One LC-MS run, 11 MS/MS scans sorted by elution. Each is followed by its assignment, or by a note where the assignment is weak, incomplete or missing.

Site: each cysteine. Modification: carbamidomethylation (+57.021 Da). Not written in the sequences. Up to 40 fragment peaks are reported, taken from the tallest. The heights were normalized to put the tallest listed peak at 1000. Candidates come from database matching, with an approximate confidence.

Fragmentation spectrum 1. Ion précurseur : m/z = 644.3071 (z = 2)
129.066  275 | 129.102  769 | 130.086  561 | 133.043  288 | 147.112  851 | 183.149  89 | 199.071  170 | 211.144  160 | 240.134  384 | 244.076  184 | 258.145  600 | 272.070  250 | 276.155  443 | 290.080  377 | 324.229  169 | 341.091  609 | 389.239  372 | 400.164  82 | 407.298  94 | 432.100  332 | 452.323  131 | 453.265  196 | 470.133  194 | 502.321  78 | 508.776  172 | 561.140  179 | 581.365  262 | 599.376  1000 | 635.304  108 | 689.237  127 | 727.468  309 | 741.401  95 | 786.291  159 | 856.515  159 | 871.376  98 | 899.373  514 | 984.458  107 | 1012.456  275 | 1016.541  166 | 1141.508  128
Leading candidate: [Glu->pyro-Glu]-ECCEKPLLEK
Estimated confidence: 90%
Backbone bonds with an ion: 8 of 9
Annotation: 599.376 [y5+], 147.112 [y1+], 129.102 [y1-H2O+], 258.145 [y2-H2O+], 130.086 [y1-NH3+], 899.373 [b7+], 276.155 [y2+], 290.080 [CE internal], 389.239 [y3+], 432.100 [b3+], 727.468 [y6+], 133.043 [imm(C(cam))], 1012.456 [b8+], 581.365 [y5-H2O+], 272.070 [b2+], 244.076 [a2+], 561.140 [b4+], 508.776 [y8++], 324.229 [PLL internal], 1016.541 [y8+], 211.144 [PL internal], 786.291 [b6+], 856.515 [y7+], 452.323 [KPLL internal], 1141.508 [b9+], 689.237 [b5+], 635.304 [precursor-H2O++], 984.458 [a8+], 871.376 [a7+], 183.149 [PL-CO internal], 502.321 [y4+]

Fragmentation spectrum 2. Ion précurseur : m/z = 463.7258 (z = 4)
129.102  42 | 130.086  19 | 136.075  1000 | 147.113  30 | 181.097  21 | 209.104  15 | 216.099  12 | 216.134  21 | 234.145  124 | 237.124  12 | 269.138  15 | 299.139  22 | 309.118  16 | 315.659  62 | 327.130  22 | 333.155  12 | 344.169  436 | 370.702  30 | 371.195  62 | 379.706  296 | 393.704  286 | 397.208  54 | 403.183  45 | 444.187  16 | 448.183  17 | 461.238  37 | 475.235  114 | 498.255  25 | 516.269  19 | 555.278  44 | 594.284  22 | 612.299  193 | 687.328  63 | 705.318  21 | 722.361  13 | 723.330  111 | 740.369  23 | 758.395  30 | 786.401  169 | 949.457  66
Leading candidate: HAGHLNGVYYQGGTYSK
Estimated confidence: 99%
Backbone bonds with an ion: 13 of 16; Specificity: one end was not made by the enzyme
Annotation: 136.075 [imm(Y)], 344.169 [b7++], 393.704 [b8++], 612.299 [y6+], 786.401 [b8+], 234.145 [y2+], 475.235 [b9++], 723.330 [y7-NH3+], 949.457 [b9+], 687.328 [b7+], 315.659 [b6++], 397.208 [y3+], 403.183 [b4+], 555.278 [y5+], 129.102 [y1-H2O+], 147.113 [y1+], 498.255 [y4+], 594.284 [y6-H2O+], 216.134 [y2-H2O+], 130.086 [y1-NH3+], 516.269 [b5+], 269.138 [y5-H2O++], 209.104 [b2+], 216.099 [GGT internal]

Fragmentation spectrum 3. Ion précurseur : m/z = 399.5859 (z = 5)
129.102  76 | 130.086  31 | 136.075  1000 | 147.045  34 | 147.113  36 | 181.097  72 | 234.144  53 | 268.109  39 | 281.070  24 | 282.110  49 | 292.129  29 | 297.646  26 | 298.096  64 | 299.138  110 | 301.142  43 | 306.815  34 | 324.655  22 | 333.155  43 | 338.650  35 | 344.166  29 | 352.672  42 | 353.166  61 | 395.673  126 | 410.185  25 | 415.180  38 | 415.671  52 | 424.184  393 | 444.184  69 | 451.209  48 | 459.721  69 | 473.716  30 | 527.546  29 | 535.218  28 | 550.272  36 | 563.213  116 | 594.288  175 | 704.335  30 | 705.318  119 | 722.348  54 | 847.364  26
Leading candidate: CHAGHLNGVYYQGGT[Dehydrated]YSK
Estimated confidence: 80%
Annotation: 136.075 [imm(Y)], 424.184 [b8++], 594.288 [y6+], 395.673 [b7++], 705.318 [y7-NH3+], 563.213 [b5+], 129.102 [y1-H2O+], 298.096 [b2+], 353.166 [y7-NH3++], 722.348 [y7+], 234.144 [y2+], 415.671 [b8-NH3++], 282.110 [b5++], 352.672 [y7-H2O++], 415.180 [b8-H2O++], 147.113 [y1+], 338.650 [b6++], 130.086 [y1-NH3+], 473.716 [b9++], 704.335 [y7-H2O+], 292.129 [YQ internal], 535.218 [a5+], 847.364 [b8+], 297.646 [y6++]

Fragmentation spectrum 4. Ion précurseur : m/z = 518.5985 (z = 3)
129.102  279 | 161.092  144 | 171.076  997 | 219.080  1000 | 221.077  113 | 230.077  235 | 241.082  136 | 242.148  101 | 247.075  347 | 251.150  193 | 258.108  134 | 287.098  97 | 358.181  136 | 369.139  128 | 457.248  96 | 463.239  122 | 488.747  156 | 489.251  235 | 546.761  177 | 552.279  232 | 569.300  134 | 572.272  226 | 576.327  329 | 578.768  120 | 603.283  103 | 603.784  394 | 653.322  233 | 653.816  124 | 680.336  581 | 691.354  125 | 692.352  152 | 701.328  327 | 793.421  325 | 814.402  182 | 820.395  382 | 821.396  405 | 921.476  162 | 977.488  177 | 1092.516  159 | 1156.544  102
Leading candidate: LHTEAQIQEEGTVV
Estimated confidence: 85%
Backbone bonds with an ion: 5 of 13; Specificity: one end was not made by the enzyme
Annotation: 680.336 [b6+], 793.421 [b7+], 552.279 [b5+], 251.150 [b2+], 921.476 [b8+]

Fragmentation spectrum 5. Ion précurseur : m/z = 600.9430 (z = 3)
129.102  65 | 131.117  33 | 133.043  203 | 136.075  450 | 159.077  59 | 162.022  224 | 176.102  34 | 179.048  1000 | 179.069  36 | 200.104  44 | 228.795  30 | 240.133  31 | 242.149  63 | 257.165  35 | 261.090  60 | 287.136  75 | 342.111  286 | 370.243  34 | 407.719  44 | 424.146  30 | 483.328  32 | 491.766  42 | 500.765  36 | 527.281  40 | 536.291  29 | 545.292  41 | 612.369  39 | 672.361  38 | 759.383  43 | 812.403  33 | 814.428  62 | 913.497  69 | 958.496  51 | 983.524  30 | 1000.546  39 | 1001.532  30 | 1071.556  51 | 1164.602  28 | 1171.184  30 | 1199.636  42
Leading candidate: IQKLESDVSAQMEYC
Estimated confidence: 99%
Backbone bonds with an ion: 11 of 14; Specificity: one end was not made by the enzyme
Annotation: 179.048 [y1+], 136.075 [imm(Y)], 342.111 [y2+], 133.043 [imm(C(cam))], 287.136 [SAQ internal], 913.497 [b8+], 242.149 [b2+], 814.428 [b7+], 261.090 [ME internal], 159.077 [SA internal], 1071.556 [b10+], 200.104 [AQ internal], 407.719 [b7++], 1199.636 [b11+], 491.766 [b9-H2O++], 527.281 [b10-H2O++], 612.369 [b5+], 1000.546 [b9+], 500.765 [b9++], 370.243 [b3+], 483.328 [b4+], 536.291 [b10++]

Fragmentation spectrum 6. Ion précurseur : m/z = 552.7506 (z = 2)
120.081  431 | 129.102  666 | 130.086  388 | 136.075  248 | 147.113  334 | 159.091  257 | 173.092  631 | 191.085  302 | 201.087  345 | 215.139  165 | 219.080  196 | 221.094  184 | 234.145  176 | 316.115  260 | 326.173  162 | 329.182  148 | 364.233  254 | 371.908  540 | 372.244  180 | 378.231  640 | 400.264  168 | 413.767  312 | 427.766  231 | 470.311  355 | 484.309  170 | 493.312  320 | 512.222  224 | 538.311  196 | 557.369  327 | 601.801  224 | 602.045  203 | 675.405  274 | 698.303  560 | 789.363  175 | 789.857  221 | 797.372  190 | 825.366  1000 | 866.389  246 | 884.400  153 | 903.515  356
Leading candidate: HYGPGWVSMA
Estimated confidence: 80%
Annotation: 698.303 [b6+], 159.091 [imm(W)], 136.075 [imm(Y)], 866.389 [b8-H2O+], 512.222 [b5+], 797.372 [b7+], 221.094 [y2+], 884.400 [b8+]

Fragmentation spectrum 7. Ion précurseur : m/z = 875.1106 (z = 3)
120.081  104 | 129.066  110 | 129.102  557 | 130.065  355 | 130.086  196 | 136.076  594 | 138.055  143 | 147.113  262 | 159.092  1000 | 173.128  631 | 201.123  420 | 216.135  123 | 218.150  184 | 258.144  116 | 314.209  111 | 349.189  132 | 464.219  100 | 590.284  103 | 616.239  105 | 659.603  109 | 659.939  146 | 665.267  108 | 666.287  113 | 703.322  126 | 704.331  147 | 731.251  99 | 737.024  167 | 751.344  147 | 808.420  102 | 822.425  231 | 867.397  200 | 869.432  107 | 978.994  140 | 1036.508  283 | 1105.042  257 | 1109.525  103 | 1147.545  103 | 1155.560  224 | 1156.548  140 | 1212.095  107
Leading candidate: SILTHDSSIRYLQEIYNSNNQK
Estimated confidence: 99%
Backbone bonds with an ion: 11 of 21; Specificity: one end was not made by the enzyme
Annotation: 173.128 [a2+], 136.076 [imm(Y)], 129.102 [y1-H2O+], 201.123 [b2+], 1036.508 [y17++], 147.113 [y1+], 1105.042 [y18++], 822.425 [b14++], 1155.560 [y19++], 867.397 [y7+], 130.086 [y1-NH3+], 704.331 [y6+], 978.994 [y16++], 258.144 [y2-NH3+], 314.209 [b3+], 869.432 [precursor-NH3+++], 1212.095 [y20++], 590.284 [y5+], 1109.525 [y9+]

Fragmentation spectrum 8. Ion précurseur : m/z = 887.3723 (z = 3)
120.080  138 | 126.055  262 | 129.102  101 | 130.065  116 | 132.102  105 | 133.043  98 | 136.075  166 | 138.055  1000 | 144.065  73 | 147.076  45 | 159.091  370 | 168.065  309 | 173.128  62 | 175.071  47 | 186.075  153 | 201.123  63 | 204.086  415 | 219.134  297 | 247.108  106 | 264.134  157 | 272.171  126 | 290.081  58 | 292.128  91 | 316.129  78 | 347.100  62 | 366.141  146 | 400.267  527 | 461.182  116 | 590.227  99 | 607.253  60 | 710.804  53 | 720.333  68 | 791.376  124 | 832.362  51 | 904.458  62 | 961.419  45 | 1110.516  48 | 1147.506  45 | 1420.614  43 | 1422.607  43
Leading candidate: QYWEYQFQHQPSQEECEGSSL
Estimated confidence: 60%
Annotation: 159.091 [imm(W)], 219.134 [y2+], 136.075 [imm(Y)], 264.134 [a2+], 120.080 [imm(F)], 461.182 [b3-NH3+], 132.102 [y1+], 590.227 [b4-NH3+], 133.043 [imm(C(cam))], 292.128 [b2+], 201.123 [y2-H2O+], 347.100 [CEG internal], 607.253 [b4+], 710.804 [b10-H2O++], 1420.614 [b10-H2O+]

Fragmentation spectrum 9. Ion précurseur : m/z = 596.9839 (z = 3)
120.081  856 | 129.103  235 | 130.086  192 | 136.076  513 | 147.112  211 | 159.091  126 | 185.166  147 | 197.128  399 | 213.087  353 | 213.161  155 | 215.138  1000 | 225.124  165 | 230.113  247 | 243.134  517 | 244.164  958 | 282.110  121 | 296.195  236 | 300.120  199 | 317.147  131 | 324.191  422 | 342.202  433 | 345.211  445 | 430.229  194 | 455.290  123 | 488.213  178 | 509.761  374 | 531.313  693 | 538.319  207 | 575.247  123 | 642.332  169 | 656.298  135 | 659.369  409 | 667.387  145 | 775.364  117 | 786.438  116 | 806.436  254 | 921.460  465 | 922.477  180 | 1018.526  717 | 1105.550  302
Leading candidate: EIVLTQSPDFQSVTPK
Estimated confidence: 99%
Backbone bonds with an ion: 12 of 15; Specificity: one end was not made by the enzyme
Annotation: 215.138 [a2+], 244.164 [y2+], 120.081 [imm(F)], 1018.526 [y9+], 531.313 [y5+], 243.134 [b2+], 921.460 [y8+], 345.211 [y3+], 342.202 [b3+], 324.191 [b3-H2O+], 659.369 [y6+], 509.761 [y9++], 213.087 [PD internal], 1105.550 [y10+], 806.436 [y7+], 230.113 [TQ internal], 129.103 [y1-H2O+], 147.112 [y1+], 538.319 [b5-H2O+], 300.120 [SPD internal], 430.229 [LTQS internal], 130.086 [y1-NH3+], 488.213 [PDFQ internal], 225.124 [b2-H2O+], 213.161 [IV internal], 185.166 [IV-CO internal], 317.147 [TQS internal], 575.247 [PDFQS internal], 455.290 [b4+], 282.110 [SPD-H2O internal]

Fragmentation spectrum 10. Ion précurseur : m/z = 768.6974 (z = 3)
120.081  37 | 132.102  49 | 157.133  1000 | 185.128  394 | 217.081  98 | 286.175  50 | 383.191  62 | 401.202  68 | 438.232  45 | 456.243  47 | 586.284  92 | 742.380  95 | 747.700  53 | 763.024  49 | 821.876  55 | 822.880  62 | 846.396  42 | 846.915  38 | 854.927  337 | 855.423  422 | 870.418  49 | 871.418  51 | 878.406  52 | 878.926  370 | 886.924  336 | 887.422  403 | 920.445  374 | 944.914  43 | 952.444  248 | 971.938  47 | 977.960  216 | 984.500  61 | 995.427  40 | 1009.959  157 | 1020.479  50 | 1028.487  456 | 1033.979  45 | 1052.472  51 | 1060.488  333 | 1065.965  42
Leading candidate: ALTDMPQMRM[Oxidation]ELERPGGNEI
Estimated confidence: 40%
Also possible: ALTDM[Oxidation]PQMRMELERPGGNEI, probability 35%; ALTDMPQM[Oxidation]RMELERPGGNEI, probability 10%
Annotation for the leading candidate: 157.133 [a2+], 1028.487 [y18-CH4SO++], 855.423 [y15-CH4SO++ isotope], 887.422 [y15++ isotope], 185.128 [b2+], 920.445 [y16-CH4SO++], 854.927 [y15-CH4SO++], 886.924 [y15++], 1060.488 [y18++], 952.444 [y16++], 977.960 [y17-CH4SO++], 1009.959 [y17++], 217.081 [TD internal], 742.380 [y7+], 586.284 [y6+], 401.202 [b4+], 383.191 [b4-H2O+], 984.500 [y9+], 878.406 [y15-NH3++], 871.418 [y8+], 286.175 [b3+], 132.102 [y1+], 763.024 [precursor-NH3+++]

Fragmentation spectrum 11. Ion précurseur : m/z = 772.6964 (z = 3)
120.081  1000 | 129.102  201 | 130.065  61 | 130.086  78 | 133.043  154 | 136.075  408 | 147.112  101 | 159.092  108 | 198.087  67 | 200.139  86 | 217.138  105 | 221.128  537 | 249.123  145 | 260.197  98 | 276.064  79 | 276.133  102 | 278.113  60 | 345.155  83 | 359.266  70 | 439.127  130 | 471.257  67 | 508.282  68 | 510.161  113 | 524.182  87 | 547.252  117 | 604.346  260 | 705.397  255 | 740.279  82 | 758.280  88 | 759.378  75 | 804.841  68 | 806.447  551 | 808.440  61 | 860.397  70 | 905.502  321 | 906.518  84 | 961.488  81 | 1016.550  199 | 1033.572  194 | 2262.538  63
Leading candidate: TFCDYAYNTFQVTTGGMVLK
Estimated confidence: 99%
Backbone bonds with an ion: 10 of 19; Specificity: one end was not made by the enzyme
Annotation: 120.081 [imm(F)], 806.447 [y8+], 221.128 [a2+], 136.075 [imm(Y)], 604.346 [y6+], 705.397 [y7+], 129.102 [y1-H2O+], 1016.550 [y10-NH3+], 1033.572 [y10+], 133.043 [imm(C(cam))], 249.123 [b2+], 439.127 [CDY internal], 276.133 [FQ internal], 147.112 [y1+], 260.197 [y2+], 758.280 [b6+], 524.182 [b4+], 740.279 [b6-H2O+], 276.064 [CD internal], 130.086 [y1-NH3+], 359.266 [y3+], 508.282 [y10-H2O++], 278.113 [YN internal]

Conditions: Sample source (organism): Homo sapiens. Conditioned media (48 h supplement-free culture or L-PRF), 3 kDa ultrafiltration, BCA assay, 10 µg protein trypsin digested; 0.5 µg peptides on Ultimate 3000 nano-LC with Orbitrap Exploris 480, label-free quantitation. The sample: material: L-PRF conditioned medium; extract: conditioned medium, 3 kDa ultrafiltration. Digestion of the proteins employed trypsin. Precursors were fragmented using HCD.